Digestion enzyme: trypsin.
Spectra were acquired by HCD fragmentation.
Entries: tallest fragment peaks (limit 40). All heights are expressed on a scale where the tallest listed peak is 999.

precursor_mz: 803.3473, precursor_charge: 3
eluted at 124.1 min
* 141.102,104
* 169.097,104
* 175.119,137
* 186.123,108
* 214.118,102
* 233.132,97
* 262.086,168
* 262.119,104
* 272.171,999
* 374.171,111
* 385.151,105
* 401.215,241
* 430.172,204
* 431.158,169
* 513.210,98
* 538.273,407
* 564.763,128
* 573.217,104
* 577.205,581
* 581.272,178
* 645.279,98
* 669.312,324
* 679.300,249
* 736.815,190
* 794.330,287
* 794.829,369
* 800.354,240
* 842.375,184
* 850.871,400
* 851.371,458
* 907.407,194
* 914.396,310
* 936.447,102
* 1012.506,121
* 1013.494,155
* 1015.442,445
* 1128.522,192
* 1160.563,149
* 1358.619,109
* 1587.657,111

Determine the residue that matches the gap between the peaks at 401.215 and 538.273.
Subtraction gives 137.058, which matches the residue mass of histidine (H) (137.059).

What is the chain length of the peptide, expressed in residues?
21 amino acid residues.

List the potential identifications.
EGFNM(+15.99)ILDDGGDLTNMMHEPR (high, 99%)

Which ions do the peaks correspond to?
y1 at 175.12 | int NM(+15.99) at 262.09 | int FN at 262.12 | y2 at 272.17 | y3 at 401.22 | b4-H2O at 430.17 | b4-NH3 at 431.16 | y4 at 538.27 | y9²⁺ at 564.76 | b5-H2O at 577.21 | y5 at 669.31 | y12²⁺ at 679.30 | y13²⁺ at 736.82 | y14²⁺ at 794.33 | y14²⁺ M+1 at 794.83 | y6 at 800.35 | y15²⁺ at 850.87 | y15²⁺ M+1 at 851.37 | y16²⁺ at 907.41 | y7 at 914.40 | y8 at 1015.44 | y9 at 1128.52 | y14 at 1587.66

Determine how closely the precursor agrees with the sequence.
Theory gives m/z 803.3487; the error is then -1.7 ppm.

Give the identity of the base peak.
m/z: 272.171 | Ion: y2 | Description: the last 2 residues (PR), charge 1+

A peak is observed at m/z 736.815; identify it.
The peak at m/z 736.815 comes from y13²⁺, that is, the last 13 residues (DGGDLTNMMHEPR), charge 2+.